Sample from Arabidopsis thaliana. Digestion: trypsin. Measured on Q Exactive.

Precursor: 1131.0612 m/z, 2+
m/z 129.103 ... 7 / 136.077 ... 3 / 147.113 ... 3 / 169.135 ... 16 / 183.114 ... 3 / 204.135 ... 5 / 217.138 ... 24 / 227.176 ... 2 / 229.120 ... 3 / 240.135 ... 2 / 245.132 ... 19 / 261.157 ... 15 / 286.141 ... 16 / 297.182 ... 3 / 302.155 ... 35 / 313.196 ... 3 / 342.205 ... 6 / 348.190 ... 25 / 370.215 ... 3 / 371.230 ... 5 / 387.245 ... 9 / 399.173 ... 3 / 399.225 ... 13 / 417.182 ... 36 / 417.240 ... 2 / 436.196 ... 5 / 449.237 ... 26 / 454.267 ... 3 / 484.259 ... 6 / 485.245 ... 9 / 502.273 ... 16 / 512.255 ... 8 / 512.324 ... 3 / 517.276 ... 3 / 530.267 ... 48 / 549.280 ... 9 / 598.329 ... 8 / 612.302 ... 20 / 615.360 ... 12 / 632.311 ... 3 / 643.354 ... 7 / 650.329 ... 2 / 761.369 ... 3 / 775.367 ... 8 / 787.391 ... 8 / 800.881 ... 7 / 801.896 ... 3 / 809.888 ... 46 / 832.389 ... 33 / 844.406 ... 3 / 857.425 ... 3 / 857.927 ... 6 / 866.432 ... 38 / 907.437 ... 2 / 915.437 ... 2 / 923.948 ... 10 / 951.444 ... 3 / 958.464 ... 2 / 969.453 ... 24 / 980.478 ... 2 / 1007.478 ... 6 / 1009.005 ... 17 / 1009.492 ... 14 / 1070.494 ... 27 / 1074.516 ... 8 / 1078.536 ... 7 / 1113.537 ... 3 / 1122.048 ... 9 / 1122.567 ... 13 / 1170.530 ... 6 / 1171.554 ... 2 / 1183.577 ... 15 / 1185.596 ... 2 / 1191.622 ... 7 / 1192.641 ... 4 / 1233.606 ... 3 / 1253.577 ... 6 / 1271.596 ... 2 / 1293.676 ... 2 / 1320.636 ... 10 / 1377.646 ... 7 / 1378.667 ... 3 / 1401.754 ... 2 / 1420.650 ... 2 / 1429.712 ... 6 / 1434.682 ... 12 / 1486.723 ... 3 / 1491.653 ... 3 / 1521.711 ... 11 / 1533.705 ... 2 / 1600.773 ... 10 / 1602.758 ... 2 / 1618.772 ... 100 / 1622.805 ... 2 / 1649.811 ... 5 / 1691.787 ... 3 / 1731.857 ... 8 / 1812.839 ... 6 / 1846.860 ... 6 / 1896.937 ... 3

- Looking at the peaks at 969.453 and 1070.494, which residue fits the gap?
  Spacing 101.041 -> threonine (T), residue mass 101.048.

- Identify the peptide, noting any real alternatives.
  IMGLDLPSGGHLTHGYYTSGGK (95%)

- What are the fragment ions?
  1618.772 is y(16) | 530.267 is b(5) | 809.888 is y(16)^2 | 866.432 is y(17)^2 | 417.182 is int MGLD | 302.155 is b(3) | 832.389 is y(8) | 1070.494 is y(10) | 449.237 is y(5) | 348.190 is y(4) | 217.138 is a(2) | 969.453 is y(9) | 612.302 is y(6) | 245.132 is b(2) | 1009.005 is y(20)^2 | 286.141 is int GLD | 502.273 is a(5) | 261.157 is y(3) | 1183.577 is y(11) | 399.225 is int GLDL | 615.360 is a(6) | 1434.682 is y(14) | 1521.711 is y(15) | 923.948 is y(18)^2 | 1320.636 is y(12) | 1600.773 is y(16)-H2O | 1122.048 is p-H2O^2 | 549.280 is int PSGGHL | 1731.857 is y(17) | 775.367 is y(7) | 1074.516 is y(21)^2 | 512.255 is b(5)-H2O | 129.103 is y(1)-H2O | 800.881 is y(16)-H2O^2 | 1078.536 is b(11) | 1191.622 is b(12) | 643.354 is b(6) | 1377.646 is y(13) | 342.205 is int LDL | 1846.860 is y(18) | 1429.712 is b(14) | 857.927 is y(17)-NH3^2 | 1649.811 is b(16) | 204.135 is y(2) | 436.196 is int PSGGH | 229.120 is int LD | 147.113 is y(1) | 951.444 is y(9)-H2O | 136.077 is imm(Y) | 857.425 is y(17)-H2O^2 | 761.369 is y(15)^2 | 915.437 is y(18)-NH3^2 | 980.478 is y(19)^2

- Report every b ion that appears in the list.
  b2, b3, b5, b6, b11, b12, b14 and b16.

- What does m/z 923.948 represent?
  m/z 923.948 corresponds to y(18)^2, i.e. the last 18 residues (DLPSGGHLTHGYYTSGGK), charge 2+.

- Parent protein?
  Serine hydroxymethyltransferase 4 (SHM4, O23254), residues 124 to 145; the same sequence is also encoded elsewhere (other genes: 4).